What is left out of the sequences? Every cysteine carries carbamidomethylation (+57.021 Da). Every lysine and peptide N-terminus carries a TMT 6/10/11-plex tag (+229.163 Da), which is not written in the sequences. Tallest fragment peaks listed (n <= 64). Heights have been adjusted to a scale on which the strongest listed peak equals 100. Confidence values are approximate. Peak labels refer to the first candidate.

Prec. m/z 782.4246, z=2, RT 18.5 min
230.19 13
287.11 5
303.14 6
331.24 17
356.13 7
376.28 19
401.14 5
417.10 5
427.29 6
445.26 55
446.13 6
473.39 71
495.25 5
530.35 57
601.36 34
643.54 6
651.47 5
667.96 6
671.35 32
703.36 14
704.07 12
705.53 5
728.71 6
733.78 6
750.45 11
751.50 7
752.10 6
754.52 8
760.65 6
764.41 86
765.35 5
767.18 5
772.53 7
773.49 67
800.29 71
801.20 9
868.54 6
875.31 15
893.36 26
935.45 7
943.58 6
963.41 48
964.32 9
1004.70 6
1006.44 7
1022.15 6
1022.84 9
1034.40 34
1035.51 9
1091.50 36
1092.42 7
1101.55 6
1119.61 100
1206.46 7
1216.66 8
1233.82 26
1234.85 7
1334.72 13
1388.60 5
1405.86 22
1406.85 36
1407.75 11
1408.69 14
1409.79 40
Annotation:
y1: 376.28
y2: 473.39
y3: 530.35
y4: 601.36
y5: 764.41
y6: 893.36
y8: 1119.61
y9: 1233.82
b1: 331.24
b2: 445.26
b4: 671.35
b5: 800.29
b6: 963.41
b7: 1034.40
b8: 1091.50
y8-H2O: 1101.55
y9-NH3: 1216.66
b2-H2O: 427.29
a1: 303.14
a6: 935.45
a7: 1006.44
prec-H2O++: 773.49
b2 M+1: 446.13
y5 M+1: 765.35
b5 M+1: 801.20
b6 M+1: 964.32
b7 M+1: 1035.51
b8 M+1: 1092.42
y9 M+1: 1234.85
Peptide call: TNPEEYAGPK, confident
PTMs: only the fixed ones; Formula: C64[13C]8H112N14[15N]2O22; Theoretical neutral mass: 1562.8346 Da; Error: +0.0 ppm; Explained intensity: 72%; Organism: Mus musculus

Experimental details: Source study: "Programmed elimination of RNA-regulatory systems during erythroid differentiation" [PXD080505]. Organisms in this study: Homo sapiens and Mus musculus. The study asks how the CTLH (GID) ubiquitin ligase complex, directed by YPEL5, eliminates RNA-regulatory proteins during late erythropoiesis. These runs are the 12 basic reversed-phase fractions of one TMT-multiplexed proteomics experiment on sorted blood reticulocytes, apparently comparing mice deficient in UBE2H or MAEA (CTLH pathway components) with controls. Protein cleavage by trypsin. Method used for fragmentation: CID. Fragments were measured at unit resolution, so match them within 0.5 m/z.